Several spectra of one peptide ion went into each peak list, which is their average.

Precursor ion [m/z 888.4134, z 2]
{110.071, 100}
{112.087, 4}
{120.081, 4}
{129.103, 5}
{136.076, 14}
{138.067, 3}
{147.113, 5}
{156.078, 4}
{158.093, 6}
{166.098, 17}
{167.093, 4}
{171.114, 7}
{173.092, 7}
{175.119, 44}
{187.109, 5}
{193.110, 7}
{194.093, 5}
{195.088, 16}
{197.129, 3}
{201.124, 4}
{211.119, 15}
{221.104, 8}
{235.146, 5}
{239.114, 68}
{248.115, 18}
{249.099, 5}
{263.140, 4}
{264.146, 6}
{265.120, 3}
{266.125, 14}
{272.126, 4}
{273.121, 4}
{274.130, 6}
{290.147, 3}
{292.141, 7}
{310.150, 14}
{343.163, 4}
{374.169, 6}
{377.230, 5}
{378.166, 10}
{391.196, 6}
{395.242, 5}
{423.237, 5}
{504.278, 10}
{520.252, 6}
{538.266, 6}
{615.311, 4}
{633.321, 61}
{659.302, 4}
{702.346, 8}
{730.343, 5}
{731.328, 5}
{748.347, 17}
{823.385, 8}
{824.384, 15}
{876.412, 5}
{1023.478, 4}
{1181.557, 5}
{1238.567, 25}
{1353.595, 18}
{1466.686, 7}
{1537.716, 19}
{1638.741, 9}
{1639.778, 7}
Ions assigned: y1 = 175.119, y2 = 290.147, y3 = 391.196, y4 = 504.278, y5 = 633.321, y6 = 748.347, y7 = 876.412, y8 = 1023.478, y10 = 1181.557, y11 = 1238.567, y12 = 1353.595, y13 = 1466.686, y14 = 1537.716, b2 = 239.114, b3 = 310.150, b4 = 423.237, b5 = 538.266, y1-NH3 = 158.093, y2-NH3 = 273.121, y3-NH3 = 374.169, y5-H2O = 615.311, y6-H2O = 730.343, y6-NH3 = 731.328, b2-H2O = 221.104, b3-H2O = 292.141, b5-H2O = 520.252, a2 = 211.119, a4 = 395.242, int(TA) = 173.092, int(IDGG) = 343.163, H immonium = 110.071, R-NH3 immonium = 112.087, F immonium = 120.081
Assignment: HTAIDGGTFQN(+0.98)EITDR (99%)
Formula: C74H114N22O29; Calculated monoisotopic mass: 1774.8122 Da; Share of listed intensity explained: 69%; Protein match: Alkyl hydroperoxide reductase subunit F (ahpF, P35340)

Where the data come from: The sample material stems from Escherichia coli. Ions fragmented via HCD.